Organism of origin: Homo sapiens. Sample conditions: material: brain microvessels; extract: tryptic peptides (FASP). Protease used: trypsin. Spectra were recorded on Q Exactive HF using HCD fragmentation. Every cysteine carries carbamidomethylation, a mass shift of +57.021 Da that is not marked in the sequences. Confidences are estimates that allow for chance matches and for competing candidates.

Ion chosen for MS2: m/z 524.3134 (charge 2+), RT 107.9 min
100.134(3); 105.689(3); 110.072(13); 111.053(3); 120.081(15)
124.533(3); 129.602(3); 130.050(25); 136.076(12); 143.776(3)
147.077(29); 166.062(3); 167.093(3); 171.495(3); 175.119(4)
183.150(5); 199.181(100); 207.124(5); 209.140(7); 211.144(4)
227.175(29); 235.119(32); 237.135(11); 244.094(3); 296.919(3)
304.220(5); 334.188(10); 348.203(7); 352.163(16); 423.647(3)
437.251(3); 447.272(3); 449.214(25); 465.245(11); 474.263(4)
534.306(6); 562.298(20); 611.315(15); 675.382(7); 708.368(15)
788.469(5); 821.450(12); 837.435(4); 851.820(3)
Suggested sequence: LILPHVDIQ
Chance of being right: 0.99
Formula: C49H82N12O13; Precursor mass error: -0.2 ppm; Share of listed intensity explained: 80%; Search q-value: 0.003; Source protein: Isocitrate dehydrogenase [NADP], mitochondrial (IDH2, P48735); Species: Homo sapiens; Measured neutral mass: 1046.612 Da
Assignments:
199.181 → a2
235.119 → PH internal
227.175 → b2
147.077 → y1
130.050 → y1-17
449.214 → PHVD internal
562.298 → PHVDI internal
352.163 → HVD internal
611.315 → y5
708.368 → y6
110.072 → immonium H
821.450 → y7
237.135 → HV internal
465.245 → HVDI internal
334.188 → PHV internal
348.203 → LPH internal
209.140 → HV-28 internal
207.124 → PH-28 internal
183.150 → LP-28 internal
788.469 → b7
211.144 → LP internal
447.272 → LPHV internal